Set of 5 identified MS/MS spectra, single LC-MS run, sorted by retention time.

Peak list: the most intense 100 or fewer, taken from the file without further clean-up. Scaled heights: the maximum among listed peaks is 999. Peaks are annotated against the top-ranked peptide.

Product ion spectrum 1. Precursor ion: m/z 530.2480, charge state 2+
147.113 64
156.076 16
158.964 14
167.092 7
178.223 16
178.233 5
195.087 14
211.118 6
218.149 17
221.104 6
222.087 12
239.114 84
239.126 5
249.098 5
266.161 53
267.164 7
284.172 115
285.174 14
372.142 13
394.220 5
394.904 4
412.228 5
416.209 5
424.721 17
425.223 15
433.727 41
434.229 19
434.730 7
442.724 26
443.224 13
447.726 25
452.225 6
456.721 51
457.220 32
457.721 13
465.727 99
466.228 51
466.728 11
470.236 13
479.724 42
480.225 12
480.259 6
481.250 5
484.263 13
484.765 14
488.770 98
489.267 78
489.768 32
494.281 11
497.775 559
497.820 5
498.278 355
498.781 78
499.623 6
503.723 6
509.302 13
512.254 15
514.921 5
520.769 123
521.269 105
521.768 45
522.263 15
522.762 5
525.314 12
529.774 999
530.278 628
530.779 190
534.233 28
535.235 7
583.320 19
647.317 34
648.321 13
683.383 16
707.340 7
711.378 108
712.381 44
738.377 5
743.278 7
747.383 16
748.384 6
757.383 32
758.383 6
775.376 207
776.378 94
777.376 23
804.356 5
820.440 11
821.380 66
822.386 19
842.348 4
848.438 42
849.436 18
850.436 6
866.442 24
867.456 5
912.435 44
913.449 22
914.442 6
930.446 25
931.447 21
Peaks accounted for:
y1 +K 147.113
y2 +A 218.149
y6 707.340
y7 +N 821.380
y8²⁺ +H 479.724
b2 +TH 239.114
b6 743.278
b6²⁺ 372.142
b7 +V 842.348
y7-CH4SO 757.383
y7-NH3 804.356
y8-CH4SO²⁺ 447.726
b2-H2O 221.104
a2 211.118
y8²⁺ isotope 480.225
y7-CH4SO isotope 758.383
y7 isotope 822.386
Peptide matches:
- THNENM(ox)VAK (0.90)
Chemical formula: C42H70N14O16S | Theoretical neutral mass: 1058.4815 Da

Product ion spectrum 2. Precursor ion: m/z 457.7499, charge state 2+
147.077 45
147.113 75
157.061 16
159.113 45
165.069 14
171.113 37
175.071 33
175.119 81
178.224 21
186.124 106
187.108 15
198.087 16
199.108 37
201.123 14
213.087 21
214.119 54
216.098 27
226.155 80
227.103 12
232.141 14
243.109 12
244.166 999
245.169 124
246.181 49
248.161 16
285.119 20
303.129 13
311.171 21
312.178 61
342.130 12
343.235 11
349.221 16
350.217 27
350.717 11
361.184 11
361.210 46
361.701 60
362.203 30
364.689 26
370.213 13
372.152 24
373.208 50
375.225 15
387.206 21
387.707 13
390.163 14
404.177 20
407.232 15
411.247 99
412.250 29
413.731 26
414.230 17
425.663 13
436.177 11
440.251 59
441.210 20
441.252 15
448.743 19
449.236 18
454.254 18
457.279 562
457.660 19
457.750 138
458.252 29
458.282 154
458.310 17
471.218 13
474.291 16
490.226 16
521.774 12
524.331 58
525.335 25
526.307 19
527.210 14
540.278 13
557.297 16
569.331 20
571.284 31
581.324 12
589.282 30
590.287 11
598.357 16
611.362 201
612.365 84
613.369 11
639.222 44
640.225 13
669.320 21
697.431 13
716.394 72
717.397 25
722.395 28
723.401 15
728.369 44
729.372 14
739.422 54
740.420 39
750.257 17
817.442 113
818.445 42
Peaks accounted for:
y1 +K 147.113
y2 +V 246.181
y3 +E 375.225
y4 +V 474.291
y6 +NQ 716.394
y7 +T 817.442
b2 +PT 199.108
b4 +NQ 441.210
b5 +V 540.278
b6 +E 669.320
a2 171.113
precursor-H2O²⁺ 448.743
precursor-NH3²⁺ 449.236
precursor²⁺ 457.750
precursor²⁺ isotope 458.252
y6 isotope 717.397
y7 isotope 818.445
Peptide matches:
- PTNQVEVK (0.85)
Chemical formula: C39H67N11O14 | Theoretical neutral mass: 913.4869 Da

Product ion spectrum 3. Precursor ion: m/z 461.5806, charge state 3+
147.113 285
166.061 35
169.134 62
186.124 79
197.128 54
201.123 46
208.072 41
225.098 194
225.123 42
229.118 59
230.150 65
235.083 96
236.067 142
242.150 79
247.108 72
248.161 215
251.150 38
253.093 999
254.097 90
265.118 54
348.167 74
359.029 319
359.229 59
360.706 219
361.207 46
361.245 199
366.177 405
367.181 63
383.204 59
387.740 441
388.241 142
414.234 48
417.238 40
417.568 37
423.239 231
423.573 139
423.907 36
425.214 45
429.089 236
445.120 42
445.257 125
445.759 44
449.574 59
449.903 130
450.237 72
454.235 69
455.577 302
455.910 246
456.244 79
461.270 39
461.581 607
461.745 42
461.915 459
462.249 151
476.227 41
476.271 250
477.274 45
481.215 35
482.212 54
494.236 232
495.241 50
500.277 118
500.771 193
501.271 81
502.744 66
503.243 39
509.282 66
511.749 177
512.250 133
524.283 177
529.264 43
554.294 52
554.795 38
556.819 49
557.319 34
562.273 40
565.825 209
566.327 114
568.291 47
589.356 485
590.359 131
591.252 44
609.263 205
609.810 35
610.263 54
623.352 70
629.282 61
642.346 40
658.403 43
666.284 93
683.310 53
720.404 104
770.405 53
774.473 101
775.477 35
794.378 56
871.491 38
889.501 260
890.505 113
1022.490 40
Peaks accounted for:
y1 +K 147.113
y2 +T 248.161
y3 +L 361.245
y4 +D 476.271
y5 +L 589.356
y6²⁺ +K 359.229
y7 +G 774.473
y7²⁺ 387.740
y8 +N(deam) 889.501
y8²⁺ 445.257
y9²⁺ +Q 509.282
y10²⁺ +L 565.825
y11³⁺ +H 423.239
b2 +DH 253.093
b3 +L 366.177
b4 +Q 494.236
b5 +N(deam) 609.263
b6 +G 666.284
b7 +K 794.378
b8²⁺ +L 454.235
b9 +D 1022.490
b9²⁺ 511.749
b10²⁺ +L 568.291
y2-H2O 230.150
y8-H2O 871.491
y9-H2O²⁺ 500.277
y9-NH3²⁺ 500.771
y10-H2O²⁺ 556.819
b2-H2O 235.083
b3-H2O 348.167
b4-H2O 476.227
b5-H2O 591.252
b9-H2O²⁺ 502.744
b11-H2O²⁺ 609.810
a2 225.098
precursor-H2O³⁺ 455.577
precursor³⁺ 461.581
int GK 186.124
int LD-CO 201.123
int LD 229.118
int LQ 242.150
int HL 251.150
int N(deam)GKL 414.234
b2 isotope 254.097
b3 isotope 367.181
y7²⁺ isotope 388.241
y11³⁺ isotope 423.573
y11³⁺ 2nd isotope 423.907
y8²⁺ isotope 445.759
precursor-H2O³⁺ isotope 455.910
precursor-H2O³⁺ 2nd isotope 456.244
precursor³⁺ isotope 461.915
precursor³⁺ 2nd isotope 462.249
y4 isotope 477.274
b4 isotope 495.241
y9-NH3²⁺ isotope 501.271
b9-H2O²⁺ isotope 503.243
b9²⁺ isotope 512.250
y10-H2O²⁺ isotope 557.319
y10²⁺ isotope 566.327
y5 isotope 590.359
b5 isotope 610.263
y7 isotope 775.477
y8 isotope 890.505
Peptide matches:
- DHLQN(deam)GKLDLTK (0.99)
Chemical formula: C59H99N17O21 | Theoretical neutral mass: 1381.7201 Da

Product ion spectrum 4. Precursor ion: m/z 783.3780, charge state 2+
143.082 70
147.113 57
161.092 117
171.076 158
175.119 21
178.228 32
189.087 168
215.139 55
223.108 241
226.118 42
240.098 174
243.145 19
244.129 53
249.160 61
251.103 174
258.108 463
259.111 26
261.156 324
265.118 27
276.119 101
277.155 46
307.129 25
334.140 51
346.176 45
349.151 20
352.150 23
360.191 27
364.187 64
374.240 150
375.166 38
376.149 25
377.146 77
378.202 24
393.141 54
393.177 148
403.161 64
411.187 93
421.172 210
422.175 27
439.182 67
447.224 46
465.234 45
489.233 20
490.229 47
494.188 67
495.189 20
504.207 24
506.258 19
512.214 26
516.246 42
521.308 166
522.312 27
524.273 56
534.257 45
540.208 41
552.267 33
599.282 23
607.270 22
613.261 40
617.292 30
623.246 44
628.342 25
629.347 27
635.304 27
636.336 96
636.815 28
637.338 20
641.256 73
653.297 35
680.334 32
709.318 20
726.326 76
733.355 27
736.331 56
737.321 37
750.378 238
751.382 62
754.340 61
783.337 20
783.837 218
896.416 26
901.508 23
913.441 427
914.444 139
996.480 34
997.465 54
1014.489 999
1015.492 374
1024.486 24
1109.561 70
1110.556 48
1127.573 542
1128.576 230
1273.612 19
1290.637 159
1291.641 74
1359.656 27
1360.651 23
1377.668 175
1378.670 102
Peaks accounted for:
y1 +K 147.113
y2 +N 261.156
y3 +I 374.240
y4 +F 521.308
y5 +D 636.336
y6 +N 750.378
y7 +Y 913.441
y8 +T 1014.489
y9 +L 1127.573
y10 +Y 1290.637
y11 +S 1377.668
b2 +ST 189.087
b3 +S 276.119
b4 +Y 439.182
b5 +L 552.267
y2-H2O 243.145
y2-NH3 244.129
y6-NH3 733.355
y7-NH3 896.416
y8-H2O 996.480
y8-NH3 997.465
y9-H2O 1109.561
y10-NH3 1273.612
y10-H2O²⁺ 636.815
y11-H2O 1359.656
y11-H2O²⁺ 680.334
b2-H2O 171.076
b3-H2O 258.108
b4-H2O 421.172
b5-H2O 534.257
b6-H2O 635.304
a2 161.092
a4 411.187
a5 524.273
int LT 215.139
int SY-CO 223.108
int YL-CO 249.160
int SY 251.103
int TY 265.118
int YL 277.155
int TSY-H2O 334.140
int SYL-H2O 346.176
int TSY 352.150
int YLT-H2O 360.191
int SYL 364.187
int NDF 377.146
int YLT 378.202
int YND 393.141
int TSYL 465.234
int NDFI 490.229
int TYND 494.188
int YNDF 540.208
b3-H2O isotope 259.111
b4-H2O isotope 422.175
int TYND isotope 495.189
y4 isotope 522.312
y5 isotope 637.338
y6 isotope 751.382
y7 isotope 914.444
y8 isotope 1015.492
y9-H2O isotope 1110.556
y9 isotope 1128.576
y10 isotope 1291.641
y11-H2O isotope 1360.651
y11 isotope 1378.670
Peptide matches:
- STSYLTYNDFINK (0.99)
Chemical formula: C71H104N16O24 | Theoretical neutral mass: 1564.7409 Da

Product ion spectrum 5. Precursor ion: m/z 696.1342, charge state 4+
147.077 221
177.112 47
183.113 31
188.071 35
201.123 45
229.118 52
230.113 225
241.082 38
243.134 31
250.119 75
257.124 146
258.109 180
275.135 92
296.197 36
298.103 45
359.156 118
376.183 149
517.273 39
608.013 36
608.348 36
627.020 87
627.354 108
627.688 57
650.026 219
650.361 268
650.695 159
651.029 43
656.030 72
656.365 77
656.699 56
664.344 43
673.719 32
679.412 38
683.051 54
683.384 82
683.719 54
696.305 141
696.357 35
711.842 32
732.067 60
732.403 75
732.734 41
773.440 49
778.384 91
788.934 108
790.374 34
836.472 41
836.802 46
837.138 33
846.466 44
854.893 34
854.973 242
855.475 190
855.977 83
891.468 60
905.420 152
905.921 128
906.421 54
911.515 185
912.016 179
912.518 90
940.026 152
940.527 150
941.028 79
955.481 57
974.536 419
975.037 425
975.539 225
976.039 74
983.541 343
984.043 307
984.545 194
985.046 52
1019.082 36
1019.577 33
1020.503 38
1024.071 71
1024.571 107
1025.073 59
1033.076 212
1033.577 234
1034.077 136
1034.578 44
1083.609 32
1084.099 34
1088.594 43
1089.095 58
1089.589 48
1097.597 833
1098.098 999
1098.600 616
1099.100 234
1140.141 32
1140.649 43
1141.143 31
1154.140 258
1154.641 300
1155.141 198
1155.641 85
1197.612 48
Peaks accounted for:
y1 +Q 147.077
y2 +Q 275.135
y3 +T 376.183
b13²⁺ 773.440
b14²⁺ +Y 854.973
b15²⁺ +I 911.515
b15³⁺ 608.013
b16²⁺ +G 940.026
b16³⁺ 627.020
b17²⁺ +S 983.541
b17³⁺ 656.030
b18²⁺ +V 1033.076
b19²⁺ +E 1097.597
b19³⁺ 732.067
b20²⁺ +L 1154.140
b22³⁺ +VT 836.472
y2-H2O 257.124
y2-NH3 258.109
y3-NH3 359.156
b14-NH3²⁺ 846.466
b17-H2O²⁺ 974.536
b18-H2O²⁺ 1024.071
b18-NH3²⁺ 1024.571
b19-H2O²⁺ 1088.594
int VT-H2O 183.113
int VT 201.123
int VE 229.118
int TQ 230.113
int LE 243.134
b15³⁺ isotope 608.348
b16³⁺ isotope 627.354
b16³⁺ 2nd isotope 627.688
b17³⁺ isotope 656.365
b17³⁺ 2nd isotope 656.699
b19³⁺ isotope 732.403
b19³⁺ 2nd isotope 732.734
b22³⁺ isotope 836.802
b22³⁺ 2nd isotope 837.138
b14²⁺ isotope 855.475
b14²⁺ 2nd isotope 855.977
b15²⁺ isotope 912.016
b15²⁺ 2nd isotope 912.518
b16²⁺ isotope 940.527
b16²⁺ 2nd isotope 941.028
b17-H2O²⁺ isotope 975.037
b17-H2O²⁺ 2nd isotope 975.539
b17-H2O²⁺ 3rd isotope 976.039
b17²⁺ isotope 984.043
b17²⁺ 2nd isotope 984.545
b17²⁺ 3rd isotope 985.046
b18-NH3²⁺ isotope 1025.073
b18²⁺ isotope 1033.577
b18²⁺ 2nd isotope 1034.077
b18²⁺ 3rd isotope 1034.578
b19-H2O²⁺ isotope 1089.095
b19-H2O²⁺ 2nd isotope 1089.589
b19²⁺ isotope 1098.098
b19²⁺ 2nd isotope 1098.600
b19²⁺ 3rd isotope 1099.100
b20²⁺ isotope 1154.641
b20²⁺ 2nd isotope 1155.141
b20²⁺ 3rd isotope 1155.641
Peptide matches:
- KTQLEHILLRPDTYIGSVELVTQQ (0.99)
Chemical formula: C124H205N33O39 | Theoretical neutral mass: 2780.5072 Da

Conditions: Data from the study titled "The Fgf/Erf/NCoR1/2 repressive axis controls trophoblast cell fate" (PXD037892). The sample was prepared from Mus musculus. Anti-FLAG M2 co-immunoprecipitation from nuclear extracts of Tbl1x-3xFlag trophoblast stem cells; on-bead trypsin/LysC digestion; nano RSLC coupled to Orbitrap Fusion Lumos or Q Exactive HF. Peptides were generated by digestion with trypsin. The peptide ions were fragmented by HCD.